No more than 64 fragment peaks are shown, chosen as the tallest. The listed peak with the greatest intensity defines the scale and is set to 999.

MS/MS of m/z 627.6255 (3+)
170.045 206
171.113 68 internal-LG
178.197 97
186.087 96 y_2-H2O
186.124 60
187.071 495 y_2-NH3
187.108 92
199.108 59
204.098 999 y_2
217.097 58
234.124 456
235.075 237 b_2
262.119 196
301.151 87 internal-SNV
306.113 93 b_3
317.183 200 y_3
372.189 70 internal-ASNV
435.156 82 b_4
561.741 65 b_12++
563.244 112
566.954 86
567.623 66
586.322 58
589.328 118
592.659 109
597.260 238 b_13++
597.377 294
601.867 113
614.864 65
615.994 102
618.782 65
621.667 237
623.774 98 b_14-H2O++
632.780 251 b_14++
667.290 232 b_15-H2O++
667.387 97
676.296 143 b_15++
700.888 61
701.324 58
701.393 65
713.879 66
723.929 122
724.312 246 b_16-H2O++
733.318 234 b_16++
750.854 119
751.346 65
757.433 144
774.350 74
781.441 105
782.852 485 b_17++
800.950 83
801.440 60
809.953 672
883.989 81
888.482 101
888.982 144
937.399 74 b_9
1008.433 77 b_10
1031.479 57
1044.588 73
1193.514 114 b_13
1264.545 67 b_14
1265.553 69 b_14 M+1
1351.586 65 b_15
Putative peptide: SM[+15.9949]AEDAKSTAGGAASNVLGQ
Assignment confidence: 99%
Elemental formula: C74H125N23O32S
Precursor error: -1.9 ppm
Matched intensity: 50%
Bonds covered: 12 of 19
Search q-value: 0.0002
From protein: Uncharacterized protein (LOC112291085, A9RXR2)
Residues the ladder does not order: S1-M2, D5-T9, G19-Q20

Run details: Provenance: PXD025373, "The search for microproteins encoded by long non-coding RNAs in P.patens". The sample was taken from Physcomitrium patens. The sample: material: gametophore; extract: endogenous peptides. These peptides were analyzed without prior protease digestion. Run on Q Exactive HF, fragmented with HCD.